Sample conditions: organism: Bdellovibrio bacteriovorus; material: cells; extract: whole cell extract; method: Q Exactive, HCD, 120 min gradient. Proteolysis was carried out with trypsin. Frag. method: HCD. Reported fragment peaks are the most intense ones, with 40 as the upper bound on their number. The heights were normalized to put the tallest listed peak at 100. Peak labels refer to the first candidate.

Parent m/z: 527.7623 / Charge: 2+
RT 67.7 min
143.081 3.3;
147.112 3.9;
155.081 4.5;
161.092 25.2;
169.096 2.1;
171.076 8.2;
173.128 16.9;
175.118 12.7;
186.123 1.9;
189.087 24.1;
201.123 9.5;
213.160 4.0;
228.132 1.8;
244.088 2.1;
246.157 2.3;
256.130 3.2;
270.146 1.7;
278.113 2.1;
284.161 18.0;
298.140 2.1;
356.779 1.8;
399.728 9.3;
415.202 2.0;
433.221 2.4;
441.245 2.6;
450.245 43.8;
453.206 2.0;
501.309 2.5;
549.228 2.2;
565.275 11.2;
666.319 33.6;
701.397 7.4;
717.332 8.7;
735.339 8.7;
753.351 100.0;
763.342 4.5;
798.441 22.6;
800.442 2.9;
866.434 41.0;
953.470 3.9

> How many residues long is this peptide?
It contains 10 residues.

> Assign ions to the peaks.
175.118 y1+ +R, 246.157 y2+ +A, 450.245 y4+ +GF, 565.275 y5+ +D, 666.319 y6+ +T, 753.351 y7+ +S, 866.434 y8+ +L, 953.470 y9+ +S, 189.087 b2+ +TS, 433.221 y4-NH3+, 735.339 y7-H2O+, 171.076 b2-H2O+, 284.161 b3-H2O+, 161.092 a2+, 173.128 internal SL-CO, 201.123 internal SL

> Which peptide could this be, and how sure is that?
TSLSTDGFAR (0.99)

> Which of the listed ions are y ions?
y1, y2, y4, y5, y6, y7, y8 and y9.

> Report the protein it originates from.
VWFA domain-containing protein (Bd1483, Q6MMY6, Bdellovibrio bacteriovorus), residues 240 to 249.